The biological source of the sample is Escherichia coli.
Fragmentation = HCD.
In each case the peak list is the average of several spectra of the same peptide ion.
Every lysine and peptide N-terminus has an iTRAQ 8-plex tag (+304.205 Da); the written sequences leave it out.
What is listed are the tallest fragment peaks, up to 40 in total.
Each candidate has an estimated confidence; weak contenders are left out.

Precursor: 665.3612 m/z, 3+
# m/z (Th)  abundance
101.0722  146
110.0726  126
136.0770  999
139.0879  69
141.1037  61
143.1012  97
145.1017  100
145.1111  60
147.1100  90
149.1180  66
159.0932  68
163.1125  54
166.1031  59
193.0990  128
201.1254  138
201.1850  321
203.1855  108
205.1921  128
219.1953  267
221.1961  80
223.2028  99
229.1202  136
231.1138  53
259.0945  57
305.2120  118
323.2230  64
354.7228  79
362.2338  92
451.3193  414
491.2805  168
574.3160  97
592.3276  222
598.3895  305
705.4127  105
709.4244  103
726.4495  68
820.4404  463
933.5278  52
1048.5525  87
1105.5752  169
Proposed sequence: GETIDIDGYQFK
Estimated confidence: near certain, 99%
Mods: only the fixed ones; Share of listed intensity explained: 63%; Backbone bonds with an ion: 11 of 11; Protein match: Magnesium and cobalt efflux protein CorC (corC, P0AE78); Residues: 254-265; Order not shown by the fragments: none
Annotation:
136.08	immonium Y
820.44	b5
451.32	y1
598.39	y2
592.33	b3
1105.58	b8
491.28	b2
101.07	immonium Q
201.13	internal ID-28
229.12	internal ID
305.21	intact tag
705.41	b4
709.42	y3-17
574.32	b3-18
362.23	b1
1048.55	b7
726.45	y3
933.53	b6